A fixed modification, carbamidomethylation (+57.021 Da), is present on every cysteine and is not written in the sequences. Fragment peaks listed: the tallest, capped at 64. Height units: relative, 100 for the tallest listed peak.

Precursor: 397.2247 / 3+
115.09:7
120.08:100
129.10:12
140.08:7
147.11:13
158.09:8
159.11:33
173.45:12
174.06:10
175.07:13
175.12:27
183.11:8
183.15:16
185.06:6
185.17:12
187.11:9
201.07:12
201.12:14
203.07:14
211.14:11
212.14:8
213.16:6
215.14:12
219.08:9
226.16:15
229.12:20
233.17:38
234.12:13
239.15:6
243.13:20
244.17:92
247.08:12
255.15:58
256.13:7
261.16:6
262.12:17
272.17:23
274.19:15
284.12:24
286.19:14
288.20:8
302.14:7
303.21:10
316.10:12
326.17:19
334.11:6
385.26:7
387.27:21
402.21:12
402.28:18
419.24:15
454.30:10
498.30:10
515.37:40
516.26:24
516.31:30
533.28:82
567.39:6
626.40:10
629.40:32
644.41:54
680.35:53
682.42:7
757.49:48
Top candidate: MDSVLELVRK - 99%
Theoretical neutral mass: 1188.6536 Da; Share of listed intensity explained: 20%; Bond coverage: 8 of 9; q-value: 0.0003; Order not fixed by the main ion series: M1-D2
Explained peaks:
- 147.11: y1 +K
- 303.21: y2 +R
- 402.28: y3 +V
- 515.37: y4 +L
- 644.41: y5 +E
- 757.49: y6 +L
- 247.08: b2 +MD
- 334.11: b3 +S
- 129.10: y1-H2O
- 286.19: y2-NH3
- 385.26: y3-NH3
- 626.40: y5-H2O
- 316.10: b3-H2O
- 219.08: a2

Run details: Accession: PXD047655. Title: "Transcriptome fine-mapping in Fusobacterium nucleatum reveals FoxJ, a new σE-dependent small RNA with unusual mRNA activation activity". Sampled organism(s): Fusobacterium nucleatum subsp. nucleatum ATCC 23726. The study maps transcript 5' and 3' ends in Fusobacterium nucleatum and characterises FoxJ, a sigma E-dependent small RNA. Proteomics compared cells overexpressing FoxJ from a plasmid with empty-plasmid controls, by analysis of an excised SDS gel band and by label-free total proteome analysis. Sample details: strain: ATCC 23726; material: cells; genome: NZ_CP028109.1. Enzyme used for proteolysis: trypsin. The instrument was Orbitrap Fusion, and the fragmentation method was HCD.